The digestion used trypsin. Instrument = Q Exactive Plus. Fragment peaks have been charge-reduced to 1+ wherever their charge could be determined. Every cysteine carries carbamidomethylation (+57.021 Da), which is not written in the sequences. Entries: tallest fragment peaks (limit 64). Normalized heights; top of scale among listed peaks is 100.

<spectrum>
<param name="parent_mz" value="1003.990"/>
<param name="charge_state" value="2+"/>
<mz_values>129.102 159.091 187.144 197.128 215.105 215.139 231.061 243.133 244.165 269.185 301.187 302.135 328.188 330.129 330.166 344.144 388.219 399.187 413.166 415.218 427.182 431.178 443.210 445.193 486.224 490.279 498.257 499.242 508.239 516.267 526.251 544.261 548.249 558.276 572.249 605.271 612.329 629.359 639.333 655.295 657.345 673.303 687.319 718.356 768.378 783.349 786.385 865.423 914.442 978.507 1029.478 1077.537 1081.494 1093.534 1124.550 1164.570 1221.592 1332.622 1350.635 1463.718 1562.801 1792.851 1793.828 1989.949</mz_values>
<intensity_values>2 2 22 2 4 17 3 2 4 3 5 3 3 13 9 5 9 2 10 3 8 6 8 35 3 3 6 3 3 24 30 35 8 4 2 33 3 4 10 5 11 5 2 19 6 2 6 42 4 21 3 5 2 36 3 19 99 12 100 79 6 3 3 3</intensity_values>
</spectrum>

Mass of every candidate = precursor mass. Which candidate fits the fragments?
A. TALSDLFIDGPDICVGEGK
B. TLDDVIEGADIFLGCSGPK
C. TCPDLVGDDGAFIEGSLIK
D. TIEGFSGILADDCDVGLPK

TLDDVIEGADIFLGCSGPK, option B.

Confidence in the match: confident
Identified fragments: {"y2": 244.165, "y3": 301.187, "y4": 388.219, "y5": 548.249, "y6": 605.271, "y7": 718.356, "y8": 865.423, "y9": 978.507, "y10": 1093.534, "y11": 1164.570, "y12": 1221.592, "y13": 1350.635, "y14": 1463.718, "y15": 1562.801, "y17": 1792.851, "b2": 215.139, "b3": 330.166, "b4": 445.193, "b5": 544.261, "b6": 657.345, "b7": 786.385, "b9": 914.442, "b10": 1029.478, "y1-H2O": 129.102, "y13-H2O": 1332.622, "b2-H2O": 197.128, "b4-H2O": 427.182, "b5-H2O": 526.251, "b6-H2O": 639.333, "b7-H2O": 768.378, "b11-H2O": 1124.550, "a2": 187.144, "a5": 516.267, "internal-DV": 215.105, "internal-DD": 231.061, "internal-IE": 243.133, "internal-DVI": 328.188, "internal-DDV": 330.129, "internal-LDD": 344.144, "internal-LDDV": 443.210}